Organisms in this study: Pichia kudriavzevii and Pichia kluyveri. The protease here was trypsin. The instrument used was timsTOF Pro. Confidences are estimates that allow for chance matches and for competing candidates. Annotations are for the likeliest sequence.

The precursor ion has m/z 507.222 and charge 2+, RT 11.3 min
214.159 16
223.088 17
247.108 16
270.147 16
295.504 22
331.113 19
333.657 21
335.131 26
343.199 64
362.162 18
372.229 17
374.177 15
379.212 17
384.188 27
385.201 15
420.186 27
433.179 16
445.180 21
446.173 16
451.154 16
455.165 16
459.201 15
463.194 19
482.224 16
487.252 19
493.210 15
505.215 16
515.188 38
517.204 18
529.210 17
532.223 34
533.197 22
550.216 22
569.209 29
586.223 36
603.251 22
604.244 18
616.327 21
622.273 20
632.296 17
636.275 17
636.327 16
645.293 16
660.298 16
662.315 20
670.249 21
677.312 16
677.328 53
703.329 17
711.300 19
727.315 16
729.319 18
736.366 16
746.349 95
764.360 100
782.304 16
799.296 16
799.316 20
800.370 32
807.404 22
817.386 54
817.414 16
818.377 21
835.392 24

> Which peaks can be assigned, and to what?
| m/z | ion |
|---|---|
| 451.15 | y4 |
| 799.30 | y7 +QYG |
| 343.20 | b3 +TLQ |
| 677.33 | b6 +YGN |
| 764.36 | b7 +S |
| 835.39 | b8 +A |
| 660.30 | b6-NH3 |
| 746.35 | b7-H2O |
| 817.39 | b8-H2O |
| 818.38 | b8-NH3 |
| 736.37 | a7 |
| 807.40 | a8 |
| 463.19 | internal QYGN |

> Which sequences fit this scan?
1. TLQYGNSAC[+57.0215] | almost certain

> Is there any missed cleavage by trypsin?
No missed sites.

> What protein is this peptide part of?
glucan endo-1,3-beta-D-glucosidase (CAS74_002076, A0A099P208, Pichia kudriavzevii), residues 351 to 359; the same sequence is also encoded elsewhere (other genes: 2).

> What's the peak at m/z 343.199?
The peak at m/z 343.199 is the ion b3, which here means the first 3 residues (TLQ), charge 1+.

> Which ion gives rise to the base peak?
m/z 764.360, ion b7, the first 7 residues (TLQYGNS), charge 1+.